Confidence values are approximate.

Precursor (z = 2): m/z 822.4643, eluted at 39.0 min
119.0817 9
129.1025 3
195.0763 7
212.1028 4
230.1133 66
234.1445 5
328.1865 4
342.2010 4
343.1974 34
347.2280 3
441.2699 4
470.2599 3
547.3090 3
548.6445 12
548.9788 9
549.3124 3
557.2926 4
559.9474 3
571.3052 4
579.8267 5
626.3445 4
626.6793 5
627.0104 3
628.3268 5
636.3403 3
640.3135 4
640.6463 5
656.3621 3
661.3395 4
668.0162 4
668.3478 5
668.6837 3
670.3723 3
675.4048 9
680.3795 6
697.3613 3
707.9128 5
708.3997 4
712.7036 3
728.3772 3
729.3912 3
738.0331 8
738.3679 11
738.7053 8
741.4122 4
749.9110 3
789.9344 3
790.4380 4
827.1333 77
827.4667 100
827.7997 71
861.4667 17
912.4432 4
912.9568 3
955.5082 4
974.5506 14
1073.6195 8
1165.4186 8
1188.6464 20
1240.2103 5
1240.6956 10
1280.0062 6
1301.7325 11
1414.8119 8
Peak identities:
234.1445 → y2 +SK
347.2280 → y3 +L
547.3090 → y5 +AE
675.4048 → y6 +K
861.4667 → y8 +AD
974.5506 → y9 +I
1073.6195 → y10 +V
1188.6464 → y11 +D
1301.7325 → y12 +I
1414.8119 → y13 +L
707.9128 → y13^2
230.1133 → b2 +TQ
343.1974 → b3 +L
571.3052 → b5 +ID
670.3723 → b6 +V
549.3124 → b10^2
129.1025 → y1-H2O
212.1028 → b2-H2O
328.1865 → int. IDV
342.2010 → int. LID
441.2699 → int. LIDV
470.2599 → int. QLID
Proposed peptide: TQLIDVIADKAELSK
Confidence: high
Modified residues: none | Molecular formula: C72H126N18O25 | Theoretical neutral mass: 1642.9142 Da | Share of listed intensity explained: 34% | Cleavages seen: 10 of 14 | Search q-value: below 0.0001 | Neutral mass: 1642.914 Da

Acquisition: The specimen is from Salmonella enterica subsp. enterica serovar Cerro. Recorded for this sample: strain: Cerro 87; material: cell lysate pull-down; medium: LB; treatment: PT-modified DNA probe B12 pull-down. Digestion protease: trypsin. Tandem mass spectra were obtained on Q Exactive.